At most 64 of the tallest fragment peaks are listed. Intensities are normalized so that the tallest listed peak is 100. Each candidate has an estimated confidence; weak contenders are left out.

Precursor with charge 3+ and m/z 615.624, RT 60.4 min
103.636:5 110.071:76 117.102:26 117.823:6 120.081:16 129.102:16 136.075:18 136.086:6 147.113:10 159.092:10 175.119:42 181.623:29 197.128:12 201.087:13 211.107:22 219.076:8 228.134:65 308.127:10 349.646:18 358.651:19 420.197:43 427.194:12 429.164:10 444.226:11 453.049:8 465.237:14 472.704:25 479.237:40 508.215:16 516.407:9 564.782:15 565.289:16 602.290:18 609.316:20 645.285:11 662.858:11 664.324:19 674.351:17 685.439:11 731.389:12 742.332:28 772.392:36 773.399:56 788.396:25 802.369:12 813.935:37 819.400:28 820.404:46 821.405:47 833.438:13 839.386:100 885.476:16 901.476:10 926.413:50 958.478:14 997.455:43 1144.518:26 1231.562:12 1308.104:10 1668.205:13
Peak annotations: 175.119 y1, 508.215 y4, 645.285 y5, 742.332 y6, 839.386 y7, 420.197 y7++, 926.413 y8, 997.455 y9, 1144.518 y10, 1231.562 y11, 228.134 b2, 211.107 b2-NH3, 110.071 imm. H, 120.081 imm. F
Peptide: VQLDGTSFASPPHSMDR 0.99
PTMs: none
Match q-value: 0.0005
Observed mass: 1843.850 Da
Order not shown by the fragments: V1-Q2, L3-T6, S14-D16

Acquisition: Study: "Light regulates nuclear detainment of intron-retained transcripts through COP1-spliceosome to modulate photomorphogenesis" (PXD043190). Sample from Arabidopsis thaliana. Sample details: genotype: DCS3 overexpression (HA tag); treatment: immunoprecipitation bait DCS3 (HA tag). Proteins were proteolysed with trypsin. Instrument: Orbitrap Fusion; fragmentation: HCD.